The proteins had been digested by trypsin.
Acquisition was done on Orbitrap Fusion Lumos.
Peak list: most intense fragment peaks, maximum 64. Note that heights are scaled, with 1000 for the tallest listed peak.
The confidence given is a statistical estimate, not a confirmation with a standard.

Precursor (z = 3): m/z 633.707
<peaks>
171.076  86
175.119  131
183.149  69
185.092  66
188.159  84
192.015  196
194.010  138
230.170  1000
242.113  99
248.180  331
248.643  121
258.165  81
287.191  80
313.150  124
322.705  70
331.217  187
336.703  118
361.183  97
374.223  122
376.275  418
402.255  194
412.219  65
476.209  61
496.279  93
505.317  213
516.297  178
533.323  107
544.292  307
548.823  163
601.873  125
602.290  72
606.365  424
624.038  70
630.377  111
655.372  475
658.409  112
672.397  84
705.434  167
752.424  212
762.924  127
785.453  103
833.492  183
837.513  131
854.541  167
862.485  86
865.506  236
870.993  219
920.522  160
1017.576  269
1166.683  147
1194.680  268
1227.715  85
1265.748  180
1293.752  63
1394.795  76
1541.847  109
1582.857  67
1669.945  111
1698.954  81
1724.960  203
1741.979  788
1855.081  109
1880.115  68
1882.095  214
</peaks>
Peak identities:
y1+ 376.28
y2+ 505.32
y3+ 606.37
y4+ 705.43
y6+ 833.49
y7+ 920.52
y8+ 1017.58
y10+ 1227.72
b1+ 331.22
b2+ 402.26
b3+ 516.30
b4+ 672.40
b4++ 336.70
b10+ 1194.68
b11+ 1293.75
b12+ 1394.80
b4-NH3+ 655.37
b5-NH3+ 752.42
b6-NH3+ 865.51
a10+ 1166.68
a11+ 1265.75
internal PSG 242.11
internal PSGA 313.15
internal PSGAV 412.22
cleaved tag 230.17
Rank 1: [+229.1629]-TANRPLPSGAVTEK[+229.1629]
Certainty: very strong, 99%
PTMs: a TMT 6/10/11-plex tag on the N-terminus and a TMT 6/10/11-plex tag on K14
Chemical formula: C77[13C]8H145N21[15N]2O25
Calculated mass: 1898.0991 Da
Explained intensity: 51%
Cleavages seen: 11 of 13
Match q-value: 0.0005
Precursor neutral mass: 1898.099 Da
Residues whose order the peaks leave open: P5-L6, G9-A10